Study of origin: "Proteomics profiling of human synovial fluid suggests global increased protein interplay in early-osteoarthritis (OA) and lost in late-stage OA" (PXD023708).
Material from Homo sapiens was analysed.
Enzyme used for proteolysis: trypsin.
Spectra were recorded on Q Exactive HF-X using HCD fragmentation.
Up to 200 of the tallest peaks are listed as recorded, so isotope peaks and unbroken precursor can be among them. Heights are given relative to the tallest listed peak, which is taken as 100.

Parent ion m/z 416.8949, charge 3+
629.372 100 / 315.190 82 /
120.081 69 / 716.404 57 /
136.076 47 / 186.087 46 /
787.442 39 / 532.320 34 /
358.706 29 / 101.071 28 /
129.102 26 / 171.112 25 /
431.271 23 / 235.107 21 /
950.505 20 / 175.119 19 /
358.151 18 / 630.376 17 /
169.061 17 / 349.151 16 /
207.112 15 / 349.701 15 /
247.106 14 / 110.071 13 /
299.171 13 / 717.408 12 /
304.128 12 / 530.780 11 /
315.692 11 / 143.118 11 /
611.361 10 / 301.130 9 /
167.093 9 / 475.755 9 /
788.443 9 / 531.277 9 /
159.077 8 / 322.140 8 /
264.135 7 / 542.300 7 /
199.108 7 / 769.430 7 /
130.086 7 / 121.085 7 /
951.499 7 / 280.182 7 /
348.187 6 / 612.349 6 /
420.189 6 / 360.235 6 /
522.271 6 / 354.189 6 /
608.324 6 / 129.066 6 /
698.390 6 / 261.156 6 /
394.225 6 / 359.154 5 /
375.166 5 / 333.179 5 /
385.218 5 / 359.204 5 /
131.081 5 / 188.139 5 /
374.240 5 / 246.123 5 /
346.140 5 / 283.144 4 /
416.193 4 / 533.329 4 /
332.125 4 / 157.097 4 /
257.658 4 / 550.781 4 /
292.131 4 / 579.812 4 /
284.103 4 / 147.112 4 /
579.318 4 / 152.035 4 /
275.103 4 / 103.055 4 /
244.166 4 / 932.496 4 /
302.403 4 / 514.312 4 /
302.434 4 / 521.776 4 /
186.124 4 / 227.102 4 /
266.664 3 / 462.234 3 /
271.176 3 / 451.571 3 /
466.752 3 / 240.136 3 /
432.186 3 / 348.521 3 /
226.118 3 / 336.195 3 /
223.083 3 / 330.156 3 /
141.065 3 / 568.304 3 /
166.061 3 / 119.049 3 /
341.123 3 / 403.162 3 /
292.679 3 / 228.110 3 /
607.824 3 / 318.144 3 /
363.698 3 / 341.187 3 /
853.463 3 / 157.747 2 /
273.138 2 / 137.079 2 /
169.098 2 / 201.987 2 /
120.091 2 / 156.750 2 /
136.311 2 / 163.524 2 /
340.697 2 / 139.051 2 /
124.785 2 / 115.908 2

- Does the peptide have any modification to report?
  Yes, modified as follows: carbamidomethylation on K10.

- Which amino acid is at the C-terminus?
  R, that is, arginine.

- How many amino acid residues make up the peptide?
  11 residues.

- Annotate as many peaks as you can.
  629.372 y5, 315.190 y5 2+, 716.404 y6, 136.076 imm(Y), 186.087 int(GQ), 787.442 y7, 532.320 y4, 358.706 y6 2+, 101.071 imm(Q), 171.112 b2, 431.271 y3, 235.107 int(YA), 950.505 y8, 175.119 y1, 630.376 y5 isotope, 349.151 int(GQY), 207.112 int(YA-CO), 349.701 y6-H2O 2+, 299.171 b3, 717.408 y6 isotope, 304.128 int(YAS-H2O), 530.780 y9-H2O 2+, 315.692 y5 2+ isotope, 143.118 a2, 611.361 y5-H2O, 475.755 y8 2+, 788.443 y7 isotope, 531.277 y9-H2O 2+ isotope, 159.077 int(AS), 322.140 int(YAS), 264.135 int(QY-CO), 199.108 int(PT), 769.430 y7-H2O, 612.349 y5-NH3, 420.189 int(GQYA), 360.235 y2, 698.390 y6-H2O, 394.225 y7 2+, 385.218 y7-H2O 2+, 131.081 int(AS-CO), 257.658 y4-H2O 2+, 292.131 int(QY), 932.496 y8-H2O, 514.312 y4-H2O, 266.664 y4 2+, 462.234 b4, 271.176 a3, 466.752 y8-H2O 2+, 141.065 int(AS-H2O), 137.079 imm(Y) isotope

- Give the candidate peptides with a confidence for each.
  LGQYASPTAK[+57.0215]R
Match confidence: very likely

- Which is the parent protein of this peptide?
  Complement C4-A (C4A, P0C0L4), residues 691 to 701; it is shared, with other genes numbering 1.